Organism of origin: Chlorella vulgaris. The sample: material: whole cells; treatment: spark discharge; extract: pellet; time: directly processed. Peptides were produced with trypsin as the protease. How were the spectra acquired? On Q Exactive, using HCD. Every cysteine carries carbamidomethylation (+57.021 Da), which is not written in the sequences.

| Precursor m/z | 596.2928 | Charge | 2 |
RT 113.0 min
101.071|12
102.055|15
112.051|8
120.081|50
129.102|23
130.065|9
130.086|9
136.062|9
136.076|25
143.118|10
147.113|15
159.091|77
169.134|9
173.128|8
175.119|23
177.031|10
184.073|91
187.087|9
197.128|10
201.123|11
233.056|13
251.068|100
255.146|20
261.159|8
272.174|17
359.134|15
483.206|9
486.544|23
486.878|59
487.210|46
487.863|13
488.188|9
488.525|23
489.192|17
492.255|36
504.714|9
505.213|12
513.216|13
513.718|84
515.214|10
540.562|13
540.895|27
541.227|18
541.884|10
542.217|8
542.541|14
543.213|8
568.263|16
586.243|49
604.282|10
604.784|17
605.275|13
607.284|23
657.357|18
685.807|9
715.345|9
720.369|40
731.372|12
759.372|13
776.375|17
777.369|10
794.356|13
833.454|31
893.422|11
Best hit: N[+0.9840]GWLLDGYPR
Confidence: 98%
Modifications: deamidation on N1
Precursor mass error: -0.8 ppm
Share of listed intensity explained: 22%
Bond coverage: 6 of 9
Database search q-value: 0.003
Taxon: Chlorella vulgaris
Measured neutral mass: 1190.571 Da
Ions assigned:
175.119  y1
272.174  y2
492.255  y4
607.284  y5
720.369  y6
833.454  y7
359.134  b3
255.146  y2-17
136.076  imm Y
159.091  imm W